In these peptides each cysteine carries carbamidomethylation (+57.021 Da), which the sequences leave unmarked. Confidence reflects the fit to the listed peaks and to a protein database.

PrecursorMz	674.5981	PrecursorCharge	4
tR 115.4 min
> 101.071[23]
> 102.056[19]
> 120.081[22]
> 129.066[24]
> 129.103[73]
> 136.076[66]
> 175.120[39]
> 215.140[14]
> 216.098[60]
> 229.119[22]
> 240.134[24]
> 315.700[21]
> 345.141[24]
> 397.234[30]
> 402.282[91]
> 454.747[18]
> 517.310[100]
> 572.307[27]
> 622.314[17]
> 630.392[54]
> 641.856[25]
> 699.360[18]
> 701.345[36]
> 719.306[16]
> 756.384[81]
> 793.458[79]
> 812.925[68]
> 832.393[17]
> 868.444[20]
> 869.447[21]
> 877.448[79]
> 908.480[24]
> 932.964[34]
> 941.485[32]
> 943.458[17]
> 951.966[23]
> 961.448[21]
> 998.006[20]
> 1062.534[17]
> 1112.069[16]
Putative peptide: TNEKVELQELNDRFAN[Deamidated]YIDKVR
Match probability: 0.99
Close rivals: nothing close
Formula: C117H187N33O40
Source protein: Vimentin (VIM, P08670)
Neutral mass: 2694.363 Da
Peak annotations: imm. Q (101.071), imm. E (102.056), imm. F (120.081), imm. Y (136.076), y1 (175.120), b2 (216.098), internal-VE (229.119), y5^2+ (315.700), b3 (345.141), y6^2+ (397.234), y3 (402.282), y7^2+ (454.747), y4 (517.310), b5 (572.307), y5 (630.392), y10^2+ (641.856), y11^2+ (699.360), b6 (701.345), y12^2+ (756.384), y6 (793.458), y13^2+ (812.925), y14-H2O^2+ (868.444), y14^2+ (877.448), y7 (908.480), y15-NH3^2+ (932.964), y15^2+ (941.485), b16-NH3^2+ (943.458), b16^2+ (951.966), y16^2+ (998.006), y17^2+ (1062.534), y18^2+ (1112.069)

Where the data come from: Sampled organism(s): Homo sapiens. Sample details: material: peripheral blood mononuclear cells; treatment: inflammatory stimulation plus dexamethasone; extract: nuclear proteins; method: Q Exactive LC-MS/MS. The protease here was trypsin. The experiment used HCD for fragmentation.